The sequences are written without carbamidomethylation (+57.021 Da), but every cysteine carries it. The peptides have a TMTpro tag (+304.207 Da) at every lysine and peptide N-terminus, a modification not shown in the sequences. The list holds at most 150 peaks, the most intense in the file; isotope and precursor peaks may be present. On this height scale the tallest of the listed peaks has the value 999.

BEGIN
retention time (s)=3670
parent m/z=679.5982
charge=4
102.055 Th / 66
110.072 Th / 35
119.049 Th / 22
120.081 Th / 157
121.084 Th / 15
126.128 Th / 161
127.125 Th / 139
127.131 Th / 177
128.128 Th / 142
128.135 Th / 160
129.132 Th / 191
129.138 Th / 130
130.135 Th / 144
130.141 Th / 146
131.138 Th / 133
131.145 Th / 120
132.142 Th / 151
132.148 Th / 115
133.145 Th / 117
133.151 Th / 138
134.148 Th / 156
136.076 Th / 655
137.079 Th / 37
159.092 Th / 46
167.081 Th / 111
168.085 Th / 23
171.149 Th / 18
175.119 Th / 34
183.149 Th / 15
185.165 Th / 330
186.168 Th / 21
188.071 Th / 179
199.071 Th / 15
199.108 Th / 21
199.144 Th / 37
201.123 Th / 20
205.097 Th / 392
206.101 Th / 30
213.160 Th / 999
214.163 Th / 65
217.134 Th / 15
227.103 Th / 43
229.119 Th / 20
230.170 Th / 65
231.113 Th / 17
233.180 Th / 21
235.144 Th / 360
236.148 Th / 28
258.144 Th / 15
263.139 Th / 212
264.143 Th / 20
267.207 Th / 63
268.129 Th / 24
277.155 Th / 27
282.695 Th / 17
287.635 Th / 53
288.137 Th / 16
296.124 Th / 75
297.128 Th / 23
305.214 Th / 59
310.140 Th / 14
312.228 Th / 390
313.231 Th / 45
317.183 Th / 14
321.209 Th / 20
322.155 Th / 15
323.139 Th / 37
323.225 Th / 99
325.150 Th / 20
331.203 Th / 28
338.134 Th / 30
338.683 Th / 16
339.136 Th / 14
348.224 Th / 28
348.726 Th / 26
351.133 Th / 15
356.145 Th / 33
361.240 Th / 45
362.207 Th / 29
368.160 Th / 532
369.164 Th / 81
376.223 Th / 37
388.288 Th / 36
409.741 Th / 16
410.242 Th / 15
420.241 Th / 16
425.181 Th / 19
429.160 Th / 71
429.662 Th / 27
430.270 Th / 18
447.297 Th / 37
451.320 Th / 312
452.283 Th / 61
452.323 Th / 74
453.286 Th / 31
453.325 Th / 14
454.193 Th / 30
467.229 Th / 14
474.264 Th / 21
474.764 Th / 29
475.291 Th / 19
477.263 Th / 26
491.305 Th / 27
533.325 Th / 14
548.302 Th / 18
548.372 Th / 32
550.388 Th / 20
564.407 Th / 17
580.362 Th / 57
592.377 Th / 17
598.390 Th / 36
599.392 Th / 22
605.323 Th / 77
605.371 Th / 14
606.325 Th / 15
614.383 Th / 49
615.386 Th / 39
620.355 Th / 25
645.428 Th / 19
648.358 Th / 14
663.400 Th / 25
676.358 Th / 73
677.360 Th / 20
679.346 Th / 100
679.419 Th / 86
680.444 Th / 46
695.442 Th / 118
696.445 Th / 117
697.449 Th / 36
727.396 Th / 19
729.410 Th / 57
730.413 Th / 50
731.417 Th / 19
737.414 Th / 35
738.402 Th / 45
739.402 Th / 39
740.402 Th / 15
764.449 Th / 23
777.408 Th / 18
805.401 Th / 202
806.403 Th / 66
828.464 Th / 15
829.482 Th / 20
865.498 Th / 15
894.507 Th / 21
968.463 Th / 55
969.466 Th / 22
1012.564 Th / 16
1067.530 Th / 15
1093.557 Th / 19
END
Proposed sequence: GDAGAEYVVESTGVFTTM(ox)EK [95%]
PTMs: oxidation on M18; Monoisotopic mass: 2714.3606 Da; Species: Homo sapiens; Precursor neutral mass: 2714.364 Da; Order not shown by the fragments: G1-D2, V9-T17
Marked peaks: 102.055 immonium E, 120.081 immonium F, 121.084 immonium F+i, 126.128 reporter ion, 127.125 reporter ion, 127.131 reporter ion, 128.128 reporter ion, 128.135 reporter ion, 129.132 reporter ion, 129.138 reporter ion, 130.135 reporter ion, 130.141 reporter ion, 131.138 reporter ion, 131.145 reporter ion, 132.142 reporter ion, 132.148 reporter ion, 133.145 reporter ion, 133.151 reporter ion, 134.148 reporter ion, 136.076 immonium Y, 137.079 immonium Y+i, 258.144 internal TGV, 305.214 cleaved tag, 362.207 internal YVV, 451.320 y(1), 452.323 y(1)+i, 453.325 y(1)+2i, 477.263 b(2), 548.302 b(3), 580.362 y(2), 605.323 b(4), 606.325 b(4)+i, 663.400 y(3)-CH4SO, 676.358 b(5), 677.360 b(5)+i, 727.396 y(3), 764.449 y(4)-CH4SO, 777.408 a(6), 805.401 b(6), 806.403 b(6)+i, 865.498 y(5)-CH4SO, 968.463 b(7), 969.466 b(7)+i, 1012.564 y(6)-CH4SO, 1067.530 b(8)

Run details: Origin (species): Homo sapiens. PC3 cells treated with gemfibrozil or DMSO, heat-challenged at several temperatures, soluble proteins digested, TMT16 labelled and pooled per temperature, fractionated offline, analysed on a Q Exactive. The peptides result from digestion with trypsin. Fragmentation by HCD; spectra measured on Q Exactive.